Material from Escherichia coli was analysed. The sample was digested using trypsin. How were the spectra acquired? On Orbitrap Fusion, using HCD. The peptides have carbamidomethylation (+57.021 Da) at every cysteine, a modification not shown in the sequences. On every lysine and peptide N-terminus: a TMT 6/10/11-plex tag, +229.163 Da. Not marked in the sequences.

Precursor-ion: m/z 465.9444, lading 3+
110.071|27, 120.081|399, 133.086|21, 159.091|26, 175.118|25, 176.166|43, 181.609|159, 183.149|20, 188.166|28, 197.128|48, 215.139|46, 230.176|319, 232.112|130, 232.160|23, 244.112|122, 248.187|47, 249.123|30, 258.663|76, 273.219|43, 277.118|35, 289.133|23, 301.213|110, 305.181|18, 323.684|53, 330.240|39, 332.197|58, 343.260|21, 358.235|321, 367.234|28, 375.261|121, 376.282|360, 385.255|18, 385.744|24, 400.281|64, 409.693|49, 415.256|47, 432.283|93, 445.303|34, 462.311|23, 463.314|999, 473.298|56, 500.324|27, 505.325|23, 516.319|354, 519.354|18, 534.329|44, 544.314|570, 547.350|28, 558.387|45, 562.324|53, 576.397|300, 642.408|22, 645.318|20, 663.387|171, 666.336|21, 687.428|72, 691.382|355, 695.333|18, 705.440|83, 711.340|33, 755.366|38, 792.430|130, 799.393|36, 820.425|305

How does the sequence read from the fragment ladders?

Precursor m/z 465.9444 at 3+ works out to 1394.811 Da neutral mass.

y ions in order from the C-terminus, measured from water plus a proton (19.018):
y1 376.282: +357.264 = K(+229.16)
y2 463.314: +87.032 = S
y3 576.397: +113.083 = L/I
y4 705.440: +129.043 = E
Going from the last y ion to the whole peptide (MH+): 690.38 = a stretch of undetermined residues

b series, N-terminal residue first, counted from a proton (1.007):
b1 301.213: +300.206 = A with the terminal +229.16
b2 358.235: +57.022 = G
b3 544.314: +186.079 = W
b4 691.382: +147.068 = F
b5 820.425: +129.043 = E
Gap between the last b ion and the whole peptide (MH+, less water): 557.38 = a stretch of undetermined residues

Sequence matched: AGWFELSK (theoretical mass 1394.796 Da). The ladders do not distinguish L from I.

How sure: 99%
What each peak is:
imm(F): 120.081
imm(W): 159.091
y2++: 232.160
GW internal: 244.112
a1: 273.219
b1: 301.213
a2: 330.240
b2: 358.235
y1: 376.282
y2-H2O: 445.303
y2: 463.314
a3: 516.319
b3: 544.314
y3-H2O: 558.387
y3: 576.397
a4: 663.387
y4-H2O: 687.428
b4: 691.382
y4: 705.440
a5: 792.430
b5: 820.425